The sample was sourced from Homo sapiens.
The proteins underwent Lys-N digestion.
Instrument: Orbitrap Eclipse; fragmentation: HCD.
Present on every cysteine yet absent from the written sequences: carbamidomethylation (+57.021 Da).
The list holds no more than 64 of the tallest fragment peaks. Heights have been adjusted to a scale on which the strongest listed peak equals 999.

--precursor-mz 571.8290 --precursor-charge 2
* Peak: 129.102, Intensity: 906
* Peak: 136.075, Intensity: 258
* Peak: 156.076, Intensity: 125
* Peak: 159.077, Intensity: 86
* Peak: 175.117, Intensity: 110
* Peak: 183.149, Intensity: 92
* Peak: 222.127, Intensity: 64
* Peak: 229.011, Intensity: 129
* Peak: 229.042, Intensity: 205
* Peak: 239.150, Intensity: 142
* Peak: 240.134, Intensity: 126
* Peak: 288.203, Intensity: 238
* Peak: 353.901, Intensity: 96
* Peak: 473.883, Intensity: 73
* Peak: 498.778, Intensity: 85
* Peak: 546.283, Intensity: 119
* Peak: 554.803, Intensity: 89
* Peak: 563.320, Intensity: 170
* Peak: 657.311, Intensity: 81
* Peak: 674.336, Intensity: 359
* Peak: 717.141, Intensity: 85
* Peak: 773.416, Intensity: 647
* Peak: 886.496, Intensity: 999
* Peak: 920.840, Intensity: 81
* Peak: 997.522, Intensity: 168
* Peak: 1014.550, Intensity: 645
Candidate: KQLVQEELR - 99%
Molecular formula: C49H87N15O16 | Calculated mass: 1141.6455 Da | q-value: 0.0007 | Species: Homo sapiens | Precursor neutral mass: 1141.643 Da | Residues whose order the peaks leave open: none
Fragment assignments:
| m/z | ion |
|---|---|
| 175.117 | y1 |
| 288.203 | y2 |
| 546.283 | y4 |
| 674.336 | y5 |
| 773.416 | y6 |
| 886.496 | y7 |
| 1014.550 | y8 |
| 657.311 | y5-NH3 |
| 997.522 | y8-NH3 |
| 498.778 | y8-H2O(2+) |
| 239.150 | b2-H2O |
| 240.134 | b2-NH3 |
| 563.320 | precursor-NH3(2+) |